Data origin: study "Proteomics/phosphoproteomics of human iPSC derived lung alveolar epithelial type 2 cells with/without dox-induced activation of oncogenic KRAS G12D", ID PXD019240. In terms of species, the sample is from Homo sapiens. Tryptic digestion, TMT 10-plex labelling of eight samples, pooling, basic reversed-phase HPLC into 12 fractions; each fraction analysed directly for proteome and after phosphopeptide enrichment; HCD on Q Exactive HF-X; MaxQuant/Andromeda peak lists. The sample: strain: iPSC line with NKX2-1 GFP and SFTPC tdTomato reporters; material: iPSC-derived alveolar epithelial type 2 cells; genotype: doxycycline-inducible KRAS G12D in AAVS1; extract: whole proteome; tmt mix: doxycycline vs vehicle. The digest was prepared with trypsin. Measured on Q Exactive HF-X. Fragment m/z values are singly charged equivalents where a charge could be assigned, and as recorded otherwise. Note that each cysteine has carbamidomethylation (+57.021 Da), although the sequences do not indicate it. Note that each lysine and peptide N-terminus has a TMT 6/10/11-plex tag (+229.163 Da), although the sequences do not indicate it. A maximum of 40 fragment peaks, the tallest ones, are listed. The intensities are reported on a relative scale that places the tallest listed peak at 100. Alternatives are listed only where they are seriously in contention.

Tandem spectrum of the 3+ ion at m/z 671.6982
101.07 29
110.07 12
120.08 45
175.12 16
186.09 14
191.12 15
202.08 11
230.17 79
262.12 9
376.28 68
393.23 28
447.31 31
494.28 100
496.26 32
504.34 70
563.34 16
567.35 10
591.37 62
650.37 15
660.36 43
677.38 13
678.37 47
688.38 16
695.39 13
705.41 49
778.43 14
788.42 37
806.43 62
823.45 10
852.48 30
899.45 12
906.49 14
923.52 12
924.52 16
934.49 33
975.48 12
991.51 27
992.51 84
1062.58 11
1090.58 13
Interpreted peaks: y1 = 376.28, y2 = 447.31, y3 = 504.34, y4 = 591.37, y5 = 705.41, y6 = 852.48, y7 = 923.52, b1 = 393.23, b2 = 494.28, b4 = 678.37, b5 = 806.43, b6 = 934.49, b7 = 991.51, b8 = 1090.58, y5-NH3 = 688.38, y7-NH3 = 906.49, y9-NH3 = 1062.58, b4-H2O = 660.36, b5-H2O = 788.42, a3 = 563.34, a4 = 650.37, a5 = 778.43, internal-QG = 186.09, internal-NS = 202.08, internal-FN = 262.12, imm(Q) = 101.07, imm(F) = 120.08, intact tag = 230.17
Interpretation: YTPSQQGVAFNSGAK
How sure: near certain
Also possible: none found
PTMs: only the fixed ones
Formula: C84[13C]8H143N21[15N]2O27
Error: -0.3 ppm
Backbone bonds with an ion: 13 of 14
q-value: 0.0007
Protein match: SNW domain-containing protein 1 (SNW1, Q13573)
Protein's organism: Homo sapiens
Measured neutral mass: 2012.073 Da